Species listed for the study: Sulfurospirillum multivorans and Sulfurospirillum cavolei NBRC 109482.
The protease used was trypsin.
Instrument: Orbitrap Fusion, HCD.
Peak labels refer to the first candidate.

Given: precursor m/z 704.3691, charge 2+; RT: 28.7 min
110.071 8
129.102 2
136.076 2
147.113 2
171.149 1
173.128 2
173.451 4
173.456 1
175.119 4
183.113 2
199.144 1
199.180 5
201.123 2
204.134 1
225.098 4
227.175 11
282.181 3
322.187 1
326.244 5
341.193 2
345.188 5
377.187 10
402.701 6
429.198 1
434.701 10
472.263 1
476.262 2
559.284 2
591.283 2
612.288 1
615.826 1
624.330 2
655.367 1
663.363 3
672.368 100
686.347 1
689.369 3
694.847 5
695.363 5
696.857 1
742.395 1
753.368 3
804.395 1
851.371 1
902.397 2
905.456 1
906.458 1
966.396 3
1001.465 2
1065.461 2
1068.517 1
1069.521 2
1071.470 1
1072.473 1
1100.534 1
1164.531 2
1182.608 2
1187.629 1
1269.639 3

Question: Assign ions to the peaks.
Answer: 175.119 [y1 +R] | 753.368 [y6] | 377.187 [y6(2+)] | 434.701 [y7(2+) +D] | 591.283 [y10(2+) +VVD] | 227.175 [b2 +LL] | 326.244 [b3 +V] | 655.367 [b6 +VDD] | 742.395 [b7 +S] | 689.369 [y6-CH4SO] | 345.188 [y6-CH4SO(2+)] | 804.395 [y7-CH4SO] | 851.371 [y7-NH3] | 402.701 [y7-CH4SO(2+)] | 966.396 [y8-NH3] | 1065.461 [y9-NH3] | 1164.531 [y10-NH3] | 559.284 [y10-CH4SO(2+)] | 199.180 [a2] | 672.368 [parent-CH4SO(2+)] | 695.363 [parent-H2O(2+)] | 429.198 [internal VVDD]

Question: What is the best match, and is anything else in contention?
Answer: LLVVDDSSTM[Oxidation]RR [confident, 99%]

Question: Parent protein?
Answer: Chemotaxis regulator CheY (SMUL_2460, A0AA86E0A4, Sulfurospirillum multivorans), residues 3 to 14.

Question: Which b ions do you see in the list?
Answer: b2, b3, b6 and b7.